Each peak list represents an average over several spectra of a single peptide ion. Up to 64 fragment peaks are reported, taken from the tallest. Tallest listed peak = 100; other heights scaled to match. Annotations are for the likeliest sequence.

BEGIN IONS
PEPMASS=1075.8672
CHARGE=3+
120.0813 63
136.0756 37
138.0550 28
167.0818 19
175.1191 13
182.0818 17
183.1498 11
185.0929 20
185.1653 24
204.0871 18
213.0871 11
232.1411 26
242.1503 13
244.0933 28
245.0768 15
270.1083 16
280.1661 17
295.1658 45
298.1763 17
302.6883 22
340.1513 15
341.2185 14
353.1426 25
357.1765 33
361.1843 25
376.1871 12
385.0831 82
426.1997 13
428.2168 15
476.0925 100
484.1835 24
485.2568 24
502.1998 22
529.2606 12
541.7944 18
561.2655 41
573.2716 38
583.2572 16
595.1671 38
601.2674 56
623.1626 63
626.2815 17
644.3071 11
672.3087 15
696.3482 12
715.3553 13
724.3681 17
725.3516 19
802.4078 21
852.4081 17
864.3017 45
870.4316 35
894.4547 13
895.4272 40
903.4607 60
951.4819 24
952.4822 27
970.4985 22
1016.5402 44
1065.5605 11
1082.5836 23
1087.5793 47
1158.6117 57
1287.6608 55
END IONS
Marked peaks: immonium F = 120.0813, immonium Y = 136.0756, y1 = 182.0818, b2 = 244.0933, internal PN[Deamidated]G = 270.1083, internal PSL-H2O = 280.1661, y2 = 295.1658, internal PSL = 298.1763, b3-NH3 = 340.1513, internal QVL = 341.2185, b3 = 357.1765, internal FLD = 376.1871, b4 = 428.2168, internal PN[Deamidated]GTM = 502.1998, b5 = 529.2606, internal PN[Deamidated]GTMV = 601.2674, b7-NH3 = 626.2815, b8-H2O = 724.3681, b8-NH3 = 725.3516, b9 = 870.4316, y8 = 895.4272, b10-H2O = 951.4819, b10-NH3 = 952.4822, b11-NH3 = 1065.5605, b11 = 1082.5836
Best candidate: QDLATGGVQVLSSTFLDETPSLAPN[Deamidated]GTMVIY
Confidence in the match: probable, 90%
Modifications: deamidation on N25
Intensity explained: 35%
Backbone bonds with an ion: 9 of 30
Species: Escherichia coli
Order taken from the database: Q1-D2, G6-Q9, V10-L11, S12-A23, P24-V29

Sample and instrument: Species: Escherichia coli. Fragmentation type: HCD.